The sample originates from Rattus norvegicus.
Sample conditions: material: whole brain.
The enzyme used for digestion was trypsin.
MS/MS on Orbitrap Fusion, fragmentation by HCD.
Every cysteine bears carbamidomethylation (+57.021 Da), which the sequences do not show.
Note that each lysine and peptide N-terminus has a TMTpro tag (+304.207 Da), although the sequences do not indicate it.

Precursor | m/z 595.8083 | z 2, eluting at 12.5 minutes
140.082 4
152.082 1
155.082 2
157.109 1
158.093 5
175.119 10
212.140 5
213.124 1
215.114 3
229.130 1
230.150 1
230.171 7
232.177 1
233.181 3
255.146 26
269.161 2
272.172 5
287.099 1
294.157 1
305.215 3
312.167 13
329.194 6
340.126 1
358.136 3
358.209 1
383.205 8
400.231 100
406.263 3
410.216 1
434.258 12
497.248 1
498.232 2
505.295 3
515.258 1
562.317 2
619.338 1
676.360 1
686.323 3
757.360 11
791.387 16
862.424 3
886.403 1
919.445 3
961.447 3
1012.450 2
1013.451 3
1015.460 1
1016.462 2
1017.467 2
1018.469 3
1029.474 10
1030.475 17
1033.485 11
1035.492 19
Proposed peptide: EAGGGDAGPR
Reliability: 0.99
Alternatives: none found
Mods: only the fixed ones
Molecular formula: C42[13C]7H80N14[15N]2O18
Theoretical neutral mass: 1189.6012 Da
Bond coverage: 9 of 9
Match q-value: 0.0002
Neutral mass: 1189.602 Da
Residues whose order the peaks leave open: none
Ion assignments: 155.082 int GP, 157.109 y_1-H2O, 158.093 y_1-NH3, 175.119 y_1, 255.146 y_2-NH3, 272.172 y_2, 287.099 int GGGD, 305.215 tag ion, 312.167 y_3-NH3, 329.194 y_3, 383.205 y_4-NH3, 400.231 y_4, 406.263 a_1, 434.258 b_1, 497.248 y_5-H2O, 498.232 y_5-NH3, 505.295 b_2, 515.258 y_5, 562.317 b_3, 619.338 b_4, 676.360 b_5, 686.323 y_8, 757.360 y_9, 791.387 b_6, 862.424 b_7, 919.445 b_8